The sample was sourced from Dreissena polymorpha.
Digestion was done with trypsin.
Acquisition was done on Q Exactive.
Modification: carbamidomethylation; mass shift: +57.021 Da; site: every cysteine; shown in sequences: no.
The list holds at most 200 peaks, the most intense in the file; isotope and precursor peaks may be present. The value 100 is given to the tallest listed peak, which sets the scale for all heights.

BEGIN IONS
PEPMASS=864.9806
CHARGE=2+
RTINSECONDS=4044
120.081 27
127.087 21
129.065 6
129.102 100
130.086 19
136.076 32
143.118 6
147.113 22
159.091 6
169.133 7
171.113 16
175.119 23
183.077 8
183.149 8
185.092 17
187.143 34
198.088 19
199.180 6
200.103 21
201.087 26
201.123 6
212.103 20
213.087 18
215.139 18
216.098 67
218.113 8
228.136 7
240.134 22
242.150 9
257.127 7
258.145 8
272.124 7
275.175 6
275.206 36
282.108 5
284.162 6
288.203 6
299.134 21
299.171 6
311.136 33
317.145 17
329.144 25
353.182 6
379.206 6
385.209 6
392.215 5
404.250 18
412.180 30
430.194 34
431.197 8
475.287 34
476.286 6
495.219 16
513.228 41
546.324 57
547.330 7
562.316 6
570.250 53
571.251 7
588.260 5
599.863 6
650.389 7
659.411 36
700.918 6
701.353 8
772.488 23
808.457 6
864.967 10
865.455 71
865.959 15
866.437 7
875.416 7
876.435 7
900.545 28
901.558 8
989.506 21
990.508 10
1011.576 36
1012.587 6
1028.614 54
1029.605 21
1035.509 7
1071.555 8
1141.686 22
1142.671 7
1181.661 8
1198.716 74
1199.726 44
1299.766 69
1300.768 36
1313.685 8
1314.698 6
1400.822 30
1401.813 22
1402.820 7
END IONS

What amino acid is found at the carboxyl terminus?
That is lysine (K).

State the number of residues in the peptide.
16 amino acid residues.

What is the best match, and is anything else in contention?
(ac)-ASQTTGIQQLLAAEKK - 99%

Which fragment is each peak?
147.11 -> y1; 275.21 -> y2; 404.25 -> y3; 475.29 -> y4; 546.32 -> y5; 659.41 -> y6; 772.49 -> y7; 900.55 -> y8; 1028.61 -> y9; 1141.69 -> y10; 1198.72 -> y11; 599.86 -> y11^2+; 1299.77 -> y12; 650.39 -> y12^2+; 1400.82 -> y13; 700.92 -> y13^2+; 808.46 -> y15^2+; 201.09 -> b2; 329.14 -> b3; 430.19 -> b4; 588.26 -> b6; 701.35 -> b7; 129.10 -> y1-H2O; 130.09 -> y1-NH3; 1011.58 -> y9-NH3; 183.08 -> b2-H2O; 311.14 -> b3-H2O; 412.18 -> b4-H2O; 513.23 -> b5-H2O; 570.25 -> b6-H2O; 143.12 -> int. GI-CO; 171.11 -> int. GI; 198.09 -> int. SQ-H2O; 216.10 -> int. SQ; 240.13 -> int. EK-H2O; 242.15 -> int. IQ; 257.13 -> int. QQ; 258.15 -> int. EK; 272.12 -> int. AAE; 299.13 -> int. SQT-H2O; 299.17 -> int. GIQ; 317.15 -> int. SQT; 385.21 -> int. LAAE; 431.20 -> b4 isotope; 476.29 -> y4 isotope; 547.33 -> y5 isotope; 571.25 -> b6-H2O isotope; 1012.59 -> y9-NH3 isotope; 1199.73 -> y11 isotope; 1300.77 -> y12 isotope; 1401.81 -> y13 isotope; 1402.82 -> y13 2nd isotope

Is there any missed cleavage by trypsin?
No cut occurred after K15, so the count is 1.